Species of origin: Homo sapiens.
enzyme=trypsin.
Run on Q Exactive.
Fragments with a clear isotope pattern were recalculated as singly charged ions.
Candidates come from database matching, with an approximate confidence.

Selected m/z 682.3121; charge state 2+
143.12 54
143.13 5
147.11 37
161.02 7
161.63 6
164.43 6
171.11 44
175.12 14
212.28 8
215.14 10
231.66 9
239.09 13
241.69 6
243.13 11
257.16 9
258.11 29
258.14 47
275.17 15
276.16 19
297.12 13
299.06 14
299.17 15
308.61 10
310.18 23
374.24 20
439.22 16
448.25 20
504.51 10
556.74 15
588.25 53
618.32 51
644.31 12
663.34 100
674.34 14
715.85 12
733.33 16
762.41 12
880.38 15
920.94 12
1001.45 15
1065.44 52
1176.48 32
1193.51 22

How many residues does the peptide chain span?
12 residues in total.

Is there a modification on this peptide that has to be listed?
Yes, specifically oxidation on M6.

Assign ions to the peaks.
147.11,y1
275.17,y2
374.24,y3
618.32,y5
733.33,y6
880.38,y7
1065.44,y9
1193.51,y10
171.11,b2
299.17,b3
257.16,y2-H2O
258.14,y2-NH3
1001.45,y9-CH4SO
1176.48,y10-NH3
588.25,y10-H2O(2+)
143.12,a2

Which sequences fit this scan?
AVQGQM[+15.9949]DEDVQK
Reliability: 0.99